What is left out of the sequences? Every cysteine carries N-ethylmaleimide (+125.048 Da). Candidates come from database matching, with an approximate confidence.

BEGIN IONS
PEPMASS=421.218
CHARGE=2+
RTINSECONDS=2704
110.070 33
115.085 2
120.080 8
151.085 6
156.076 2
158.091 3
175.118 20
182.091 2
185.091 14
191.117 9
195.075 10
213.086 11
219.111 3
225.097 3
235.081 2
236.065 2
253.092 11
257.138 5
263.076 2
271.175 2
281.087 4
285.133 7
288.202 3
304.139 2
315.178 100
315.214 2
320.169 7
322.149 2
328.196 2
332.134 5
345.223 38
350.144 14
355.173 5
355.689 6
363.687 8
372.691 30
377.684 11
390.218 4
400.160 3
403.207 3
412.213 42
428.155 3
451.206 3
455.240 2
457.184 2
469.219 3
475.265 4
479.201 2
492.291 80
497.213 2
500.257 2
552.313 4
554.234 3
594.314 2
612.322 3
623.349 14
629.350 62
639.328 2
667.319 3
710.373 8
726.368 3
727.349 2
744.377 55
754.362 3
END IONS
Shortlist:
1. PDHFGIR, firm
Molecular formula: C38H56N12O10 | Intensity explained: 84% | Bonds covered: 6 of 6 | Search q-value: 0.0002 | Cleavage: one end was not made by the enzyme
Peak labels:
175.118 y1
288.202 y2
345.223 y3
492.291 y4
629.350 y5
315.178 y5^2+
744.377 y6
372.691 y6^2+
213.086 b2
350.144 b3
497.213 b4
554.234 b5
667.319 b6
158.091 y1-17
271.175 y2-17
328.196 y3-17
475.265 y4-17
612.322 y5-17
726.368 y6-18
727.349 y6-17
363.687 y6-18^2+
195.075 b2-18
332.134 b3-18
479.201 b4-18
185.091 a2
322.149 a3
469.219 a4
412.213 precursor-18^2+
225.097 int(DH-28)
253.092 int(DH)
257.138 int(HF-28)
285.133 int(HF)
400.160 int(DHF)
455.240 int(HFGI)
457.184 int(DHFG)
110.070 imm(H)
120.080 imm(F)

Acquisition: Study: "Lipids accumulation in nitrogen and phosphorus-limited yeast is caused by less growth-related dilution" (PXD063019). Species listed for the study: Yarrowia lipolytica and Rhodotorula toruloides. The sample: strain: IFO0880; material: cells; method: label-free data-dependent acquisition, Orbitrap Fusion Lumos. Cleaved with trypsin. The data were collected using HCD fragmentation.